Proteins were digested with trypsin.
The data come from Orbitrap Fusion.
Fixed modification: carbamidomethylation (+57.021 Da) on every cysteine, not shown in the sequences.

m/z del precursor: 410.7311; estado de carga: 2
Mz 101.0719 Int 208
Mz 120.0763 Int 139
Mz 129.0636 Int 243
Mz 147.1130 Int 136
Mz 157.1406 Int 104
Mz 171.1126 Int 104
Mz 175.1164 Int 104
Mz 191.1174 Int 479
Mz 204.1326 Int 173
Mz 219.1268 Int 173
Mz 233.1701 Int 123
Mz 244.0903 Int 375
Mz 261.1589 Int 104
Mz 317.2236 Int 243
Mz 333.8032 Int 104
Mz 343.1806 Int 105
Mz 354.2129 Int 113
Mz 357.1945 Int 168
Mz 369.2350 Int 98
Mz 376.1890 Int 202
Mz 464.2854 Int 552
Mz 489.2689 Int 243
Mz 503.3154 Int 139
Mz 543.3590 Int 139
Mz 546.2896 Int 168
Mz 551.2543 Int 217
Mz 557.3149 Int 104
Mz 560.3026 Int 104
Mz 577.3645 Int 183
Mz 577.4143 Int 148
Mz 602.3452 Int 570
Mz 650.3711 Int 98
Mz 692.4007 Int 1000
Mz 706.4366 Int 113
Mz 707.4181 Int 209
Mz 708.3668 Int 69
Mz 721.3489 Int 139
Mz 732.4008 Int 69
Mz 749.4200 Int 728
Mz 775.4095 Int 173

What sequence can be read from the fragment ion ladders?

The precursor is at m/z 410.7311, its charge is 2+, and its neutral mass is 819.448 Da.

y ladder from the C-terminus, baseline water + proton = 19.018:
y1 147.1130: +128.0952 = K
y2 204.1326: +57.0196 = G
y3 317.2236: +113.0910 = L/I
y4 464.2854: +147.0618 = F
y5 577.3645: +113.0791 = L/I
y6 692.4007: +115.0362 = D
y7 749.4200: +57.0193 = G
From the last y ion to the intact peptide (MH+): 71.03 = A

For the b series, read from the N-terminus and start from a proton (1.007):
b ion 129.0636: +128.0563 = a gap that fits Q, or A + G (order open)
b ion 244.0903: +115.0267 = D

The matching sequence is AGDLFIGK, which has a calculated mass of 819.449 Da. Telling L from I takes more than these masses.

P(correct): 0.99
What each peak is:
- y1, 147.1130
- y2, 204.1326
- y3, 317.2236
- y4, 464.2854
- y5, 577.3645
- y6, 692.4007
- y7, 749.4200
- b2, 129.0636
- b3, 244.0903
- y7-NH3, 732.4008
- a2, 101.0719
- IG internal, 171.1126
- LF internal, 261.1589
- DLFI internal, 489.2689